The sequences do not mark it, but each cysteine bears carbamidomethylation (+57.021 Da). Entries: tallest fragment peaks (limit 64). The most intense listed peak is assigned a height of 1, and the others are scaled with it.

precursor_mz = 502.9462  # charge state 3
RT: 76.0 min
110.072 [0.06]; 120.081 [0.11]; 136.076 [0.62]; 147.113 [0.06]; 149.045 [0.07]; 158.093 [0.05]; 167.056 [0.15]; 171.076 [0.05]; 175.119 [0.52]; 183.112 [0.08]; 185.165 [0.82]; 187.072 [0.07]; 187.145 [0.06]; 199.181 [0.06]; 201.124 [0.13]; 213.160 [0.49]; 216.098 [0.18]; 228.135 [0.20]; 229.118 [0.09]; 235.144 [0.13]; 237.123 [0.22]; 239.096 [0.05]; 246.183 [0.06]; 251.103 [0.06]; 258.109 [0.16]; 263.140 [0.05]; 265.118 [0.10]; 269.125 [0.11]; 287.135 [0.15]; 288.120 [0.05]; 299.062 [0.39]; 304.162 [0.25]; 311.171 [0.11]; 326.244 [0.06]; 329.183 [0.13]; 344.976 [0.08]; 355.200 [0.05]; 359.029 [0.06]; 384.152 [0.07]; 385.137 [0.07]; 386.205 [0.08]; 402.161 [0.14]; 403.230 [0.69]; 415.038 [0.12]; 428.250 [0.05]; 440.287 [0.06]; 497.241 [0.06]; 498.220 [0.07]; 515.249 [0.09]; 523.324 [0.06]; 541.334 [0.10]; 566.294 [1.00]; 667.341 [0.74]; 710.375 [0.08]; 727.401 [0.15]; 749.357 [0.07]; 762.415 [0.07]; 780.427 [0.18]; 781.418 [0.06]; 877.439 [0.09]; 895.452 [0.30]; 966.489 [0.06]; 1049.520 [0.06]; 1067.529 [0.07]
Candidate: VIINTADLTYVER
Match probability: 0.99
Mods: none; Elemental formula: C67H111N17O22; Calculated mass: 1505.8090 Da; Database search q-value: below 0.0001; From protein: Elongation factor P (efp, A1B2K8); Residues: 192-204; Precursor neutral mass: 1505.817 Da
Explained peaks: 136.076: imm. Y, 158.093: y1-NH3, 175.119: y1, 185.165: a2, 187.072: AD internal, 201.124: DL-CO internal, 213.160: b2, 216.098: NT internal, 228.135: IN internal, 229.118: DL internal, 235.144: YV-CO internal, 237.123: TY-CO internal, 263.140: YV internal, 265.118: TY internal, 287.135: y2-NH3, 288.120: TAD internal, 304.162: y2, 311.171: INT-H2O internal, 326.244: b3, 329.183: INT internal, 386.205: y3-NH3, 402.161: NTAD internal, 403.230: y3, 440.287: b4, 523.324: b5-H2O, 541.334: b5, 566.294: y4, 667.341: y5, 710.375: b7-NH3, 727.401: b7, 762.415: y6-H2O, 780.427: y6, 877.439: y7-H2O, 895.452: y7, 966.489: y8, 1049.520: y9-H2O, 1067.529: y9

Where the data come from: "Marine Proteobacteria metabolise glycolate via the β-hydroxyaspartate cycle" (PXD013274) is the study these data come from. In terms of species, the sample is from Paracoccus denitrificans PD1222. Sample conditions: strain: PD1222; material: cells; time: mid-exponential phase; extract: SDS lysate, tryptic peptides (SP3). Digestion enzyme: trypsin. The instrument used was Q Exactive.